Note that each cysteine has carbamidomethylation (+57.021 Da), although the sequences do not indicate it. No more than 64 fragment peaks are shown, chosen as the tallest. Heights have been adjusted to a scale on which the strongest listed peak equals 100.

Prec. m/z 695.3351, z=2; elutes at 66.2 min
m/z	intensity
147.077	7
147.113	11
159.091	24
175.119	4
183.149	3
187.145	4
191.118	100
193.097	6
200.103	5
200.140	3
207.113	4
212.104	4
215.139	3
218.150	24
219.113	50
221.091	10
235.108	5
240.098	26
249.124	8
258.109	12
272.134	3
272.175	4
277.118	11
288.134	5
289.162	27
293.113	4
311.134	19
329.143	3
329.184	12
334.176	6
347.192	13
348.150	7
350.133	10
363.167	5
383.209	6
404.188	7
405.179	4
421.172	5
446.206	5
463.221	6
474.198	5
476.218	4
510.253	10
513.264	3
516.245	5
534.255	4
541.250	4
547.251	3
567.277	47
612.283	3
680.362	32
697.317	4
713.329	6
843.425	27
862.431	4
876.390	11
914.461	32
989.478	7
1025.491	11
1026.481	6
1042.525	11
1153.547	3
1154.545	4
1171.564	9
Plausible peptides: {"AFEQAYLGYEAK": 0.99}
Elemental formula: C65H92N14O20; Monoisotopic mass: 1388.6612 Da; Mass error: -4.0 ppm; Bond coverage: 10 of 11; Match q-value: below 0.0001; From protein: Ribonucleoside-diphosphate reductase (nrdA, Q1LIR6); Residues: 522-533; Observed mass: 1388.656 Da
Peaks accounted for: 147.113: y1, 191.118: a2, 193.097: int GY-CO, 200.103: int QA, 200.140: y2-H2O, 207.113: int AY-CO, 218.150: y2, 219.113: b2, 221.091: int GY, 235.108: int AY, 240.098: int EQ-H2O, 249.124: int FE-CO, 258.109: int EQ, 277.118: int FE, 293.113: int YE, 311.134: int EQA-H2O, 329.143: int EQA, 329.184: y3-H2O, 334.176: int YLG, 347.192: y3, 350.133: int GYE, 363.167: int QAY, 405.179: int FEQ, 421.172: int GYEA, 463.221: int LGYE, 476.218: b4, 510.253: y4, 547.251: b5, 567.277: y5, 680.362: y6, 843.425: y7, 914.461: y8, 1042.525: y9, 1153.547: y10-H2O, 1154.545: y10-NH3, 1171.564: y10

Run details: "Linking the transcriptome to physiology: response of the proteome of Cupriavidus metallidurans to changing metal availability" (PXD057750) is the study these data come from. Origin (species): Cupriavidus metallidurans CH34. Experimental condition: medium: Tris-buffered mineral salt medium with sodium gluconate. Proteins were cut into peptides with trypsin. Instrument: Orbitrap Exploris 480 (fragmentation by HCD).